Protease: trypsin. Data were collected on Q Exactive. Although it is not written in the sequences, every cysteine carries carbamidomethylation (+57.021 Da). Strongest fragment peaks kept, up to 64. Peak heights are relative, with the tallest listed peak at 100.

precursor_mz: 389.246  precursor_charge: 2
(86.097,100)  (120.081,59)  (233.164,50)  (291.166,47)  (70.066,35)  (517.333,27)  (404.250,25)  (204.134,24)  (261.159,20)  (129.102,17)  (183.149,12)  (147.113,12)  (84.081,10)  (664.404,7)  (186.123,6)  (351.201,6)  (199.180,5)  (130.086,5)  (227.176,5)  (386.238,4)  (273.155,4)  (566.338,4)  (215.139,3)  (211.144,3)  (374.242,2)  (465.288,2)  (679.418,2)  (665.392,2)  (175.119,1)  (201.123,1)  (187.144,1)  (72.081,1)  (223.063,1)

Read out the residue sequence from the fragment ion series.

The precursor at m/z 389.246, charge 2+, has a neutral mass of 776.477 Da.

The y series is read from the C-terminus and starts from water plus a proton (19.018):
y1 147.113: +128.095 = K
y2 204.134: +57.021 = G
y3 291.166: +87.032 = S
y4 404.250: +113.084 = L/I
y5 517.333: +113.083 = L/I
y6 664.404: +147.071 = F
Spacing between the final y ion and MH+: 113.08 = L/I

b ladder (N-terminus first), start = proton (1.007):
b2 261.159: +260.152 = maybe F + L/I; order not shown
b3 374.242: +113.083 = L/I

LFILSGK is the matched peptide, and its calculated mass is 776.480 Da. The steps do not tell L from I, so the letters chosen there are not shown by the ladders.

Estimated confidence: 0.99
Annotated peaks:
ion	m/z
immonium K-NH3	84.08
immonium L/I	86.10
immonium F	120.08
y1-H2O	129.10
y1-NH3	130.09
y1	147.11
y2-H2O	186.12
int. IL-CO	199.18
int. LS	201.12
y2	204.13
int. IL	227.18
a2	233.16
b2	261.16
y3-H2O	273.16
y3	291.17
b3	374.24
y4-H2O	386.24
y4	404.25
y5	517.33
y6	664.40